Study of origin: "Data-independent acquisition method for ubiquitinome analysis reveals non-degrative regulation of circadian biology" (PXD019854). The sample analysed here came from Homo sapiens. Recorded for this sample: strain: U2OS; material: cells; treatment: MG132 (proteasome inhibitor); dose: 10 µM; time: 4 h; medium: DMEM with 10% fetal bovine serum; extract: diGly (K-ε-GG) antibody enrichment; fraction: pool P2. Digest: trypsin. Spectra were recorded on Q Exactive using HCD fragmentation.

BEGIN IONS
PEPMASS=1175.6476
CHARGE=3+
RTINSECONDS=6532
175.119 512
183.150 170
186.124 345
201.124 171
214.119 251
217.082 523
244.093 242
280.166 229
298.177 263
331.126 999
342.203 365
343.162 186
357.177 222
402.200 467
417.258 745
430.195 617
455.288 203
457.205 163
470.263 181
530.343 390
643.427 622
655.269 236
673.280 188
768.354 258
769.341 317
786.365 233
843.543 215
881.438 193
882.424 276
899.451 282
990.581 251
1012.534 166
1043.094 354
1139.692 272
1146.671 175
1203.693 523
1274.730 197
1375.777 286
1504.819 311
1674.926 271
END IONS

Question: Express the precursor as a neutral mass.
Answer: A neutral mass of 3523.921 Da follows from (m/z − 1.00728) × 3.

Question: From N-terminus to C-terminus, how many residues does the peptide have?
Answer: It has 32 residues.

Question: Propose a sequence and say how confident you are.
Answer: SENVQDLLLLDVTPLSLGIETAGGVM[Oxidation]TVLIK[GG]R
Reliability: 0.99

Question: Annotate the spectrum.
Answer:
175.119,y1+
417.258,y2+
530.343,y3+
643.427,y4+
843.543,y6+
990.581,y7+
1146.671,y9+
1203.693,y10+
1274.730,y11+
1375.777,y12+
1504.819,y13+
1674.926,y15+
1043.094,y19++
217.082,b2+
331.126,b3+
430.195,b4+
673.280,b6+
786.365,b7+
899.451,b8+
1012.534,b9+
1139.692,y10-CH4SO+
655.269,b6-H2O+
768.354,b7-H2O+
769.341,b7-NH3+
881.438,b8-H2O+
882.424,b8-NH3+
402.200,a4+
186.124,int. NV-CO
201.124,int. VT
214.119,int. NV
244.093,int. EN
280.166,int. VTP-H2O
298.177,int. VTP
342.203,int. DLL
343.162,int. ENV
357.177,int. QDL
455.288,int. DLLL
457.205,int. NVQD
470.263,int. QDLL

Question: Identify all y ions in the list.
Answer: y1, y2, y3, y4, y6, y7, y9, y10, y11, y12, y13, y15 and y19.

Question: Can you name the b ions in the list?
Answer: b2, b3, b4, b6, b7, b8 and b9.

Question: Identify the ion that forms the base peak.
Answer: You are looking at b3+ at m/z 331.126, which corresponds to the first 3 residues (SEN), charge 1+.